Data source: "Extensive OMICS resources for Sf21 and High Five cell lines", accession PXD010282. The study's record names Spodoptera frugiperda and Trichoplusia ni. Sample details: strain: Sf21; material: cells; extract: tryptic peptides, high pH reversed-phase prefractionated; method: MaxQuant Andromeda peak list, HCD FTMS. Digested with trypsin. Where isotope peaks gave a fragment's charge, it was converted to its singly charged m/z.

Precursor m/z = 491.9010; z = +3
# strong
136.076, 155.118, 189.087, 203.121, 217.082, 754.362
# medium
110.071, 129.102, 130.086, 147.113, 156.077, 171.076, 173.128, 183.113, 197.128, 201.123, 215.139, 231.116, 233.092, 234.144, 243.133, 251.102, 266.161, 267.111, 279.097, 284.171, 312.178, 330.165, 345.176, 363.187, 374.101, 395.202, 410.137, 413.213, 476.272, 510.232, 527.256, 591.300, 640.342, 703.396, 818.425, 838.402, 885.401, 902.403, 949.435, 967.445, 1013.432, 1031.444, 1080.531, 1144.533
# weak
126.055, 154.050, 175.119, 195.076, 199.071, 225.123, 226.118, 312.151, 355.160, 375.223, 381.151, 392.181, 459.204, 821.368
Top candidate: ISELEM[+15.9949]DLNEHK
Probability: 99%
Calculated mass: 1472.6817 Da
Mass error: -0.4 ppm
Matched intensity: 37%
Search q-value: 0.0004
Species: Spodoptera frugiperda
Stretches of unproven order: I1-S2, M6-D7
Interpreted peaks:
110.071 immonium H
129.102 y1-H2O
130.086 y1-NH3
147.113 y1
173.128 a2
183.113 b2-H2O
201.123 b2
266.161 y2-H2O
284.171 y2
312.151 b3-H2O
330.165 b3
381.151 int. NEH
395.202 y3-H2O
413.213 y3
510.232 y4-NH3
527.256 y4
640.342 y5
838.402 y7-CH4SO
902.403 y7
967.445 y8-CH4SO
1013.432 y8-H2O
1031.444 y8
1080.531 y9-CH4SO
1144.533 y9